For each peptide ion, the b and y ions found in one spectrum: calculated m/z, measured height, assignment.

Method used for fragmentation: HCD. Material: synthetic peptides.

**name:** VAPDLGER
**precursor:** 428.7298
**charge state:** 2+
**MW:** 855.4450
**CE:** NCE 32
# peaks
171.113=190 "b2",
175.119=90 "y1",
304.162=10 "y2",
343.677=999 "y6++",
361.183=190 "y3",
379.196=30 "y7++",
474.267=679 "y4",
589.294=639 "y5",
686.347=659 "y6",
757.384=70 "y7"

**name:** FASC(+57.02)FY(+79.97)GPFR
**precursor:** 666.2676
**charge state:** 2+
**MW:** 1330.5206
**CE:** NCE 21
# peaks
175.119=50 "y1",
219.113=210 "b2",
306.145=100 "b3",
419.240=40 "y3",
466.175=70 "b4",
476.262=200 "y4",
513.699=150 "y7++",
557.215=999 "y8++",
592.733=140 "y9++",
613.244=60 "b5",
719.291=290 "y5",
856.274=90 "b6",
866.360=330 "y6",
913.295=10 "b7",
1026.390=140 "y7",
1113.422=340 "y8",
1157.416=20 "b9",
1184.459=40 "y9"

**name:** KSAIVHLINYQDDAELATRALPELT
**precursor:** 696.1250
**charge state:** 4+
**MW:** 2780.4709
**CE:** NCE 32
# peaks
120.066=999 "y1",
216.134=55 "b2",
233.150=428 "y2",
287.171=22 "b3",
318.695=252 "b6++",
362.192=33 "y3",
375.237=252 "b7++",
400.255=66 "b4",
431.779=143 "b8++",
459.245=911 "y4",
488.801=340 "b9++",
499.324=198 "b5",
499.928=11 "b13+++",
570.332=274 "b10++",
572.329=33 "y5",
634.362=307 "b11++",
636.383=307 "b6",
691.875=318 "b12++",
713.711=373 "b19+++",
737.390=911 "b20+++",
749.388=274 "b13++",
749.467=121 "b7",
775.085=154 "b21+++",
784.907=285 "b14++",
799.467=33 "y7",
807.436=22 "b22+++",
849.428=351 "b15++",
850.450=154 "b23+++",
862.551=198 "b8",
900.515=88 "y8",
905.970=121 "b16++",
941.489=88 "b17++",
971.552=99 "y9",
976.594=99 "b9",
1070.063=22 "b19++",
1084.636=33 "y10",
1105.582=209 "b20++",
1139.657=88 "b10",
1162.124=296 "b21++",
1275.172=121 "b23++"